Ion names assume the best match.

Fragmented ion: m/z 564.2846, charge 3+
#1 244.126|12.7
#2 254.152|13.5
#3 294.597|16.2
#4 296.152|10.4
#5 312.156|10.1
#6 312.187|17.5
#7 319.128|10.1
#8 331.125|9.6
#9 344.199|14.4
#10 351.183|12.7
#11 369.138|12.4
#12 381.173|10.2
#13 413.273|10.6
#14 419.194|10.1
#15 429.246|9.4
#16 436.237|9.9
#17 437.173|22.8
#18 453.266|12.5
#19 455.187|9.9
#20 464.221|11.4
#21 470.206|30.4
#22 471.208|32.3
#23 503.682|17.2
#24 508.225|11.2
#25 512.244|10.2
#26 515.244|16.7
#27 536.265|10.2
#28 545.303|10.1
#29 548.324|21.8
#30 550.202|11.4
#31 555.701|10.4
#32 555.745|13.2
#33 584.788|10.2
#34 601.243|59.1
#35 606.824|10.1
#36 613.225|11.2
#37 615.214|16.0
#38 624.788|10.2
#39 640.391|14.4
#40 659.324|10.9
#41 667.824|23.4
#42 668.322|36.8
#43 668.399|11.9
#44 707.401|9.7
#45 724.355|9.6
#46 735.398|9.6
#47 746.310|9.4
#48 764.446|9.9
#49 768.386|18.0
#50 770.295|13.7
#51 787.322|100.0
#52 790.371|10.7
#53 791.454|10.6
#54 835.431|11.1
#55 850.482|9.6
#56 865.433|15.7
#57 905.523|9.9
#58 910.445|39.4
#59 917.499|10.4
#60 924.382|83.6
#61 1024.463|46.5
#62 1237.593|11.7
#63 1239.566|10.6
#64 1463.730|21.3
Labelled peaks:
470.206 → y3
601.243 → y4
787.322 → y5
924.382 → y6
1237.593 → y9
667.824 → y10²⁺
668.399 → b6
770.295 → y5-NH3
455.187 → internal HWM
615.214 → internal HWMC(+57.02)
668.322 → y10²⁺ isotope
Top candidate: IDKPTLVHWMC(+57.02)YK
Confidence in the match: very strong, 99%
Next best: none found
Modified residues: carbamidomethylation on C11
Calculated monoisotopic mass: 1689.8371 Da
Precursor error: -3.0 ppm
Share of listed intensity explained: 35%
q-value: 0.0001
Precursor neutral mass: 1689.832 Da
Order taken from the database: I1-K3, T5-L6, C11-K13

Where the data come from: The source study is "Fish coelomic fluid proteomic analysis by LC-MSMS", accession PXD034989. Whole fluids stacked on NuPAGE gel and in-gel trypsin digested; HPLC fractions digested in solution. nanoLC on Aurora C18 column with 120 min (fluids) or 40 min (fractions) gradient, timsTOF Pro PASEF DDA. The protease here was trypsin. MS instrument: timsTOF Pro.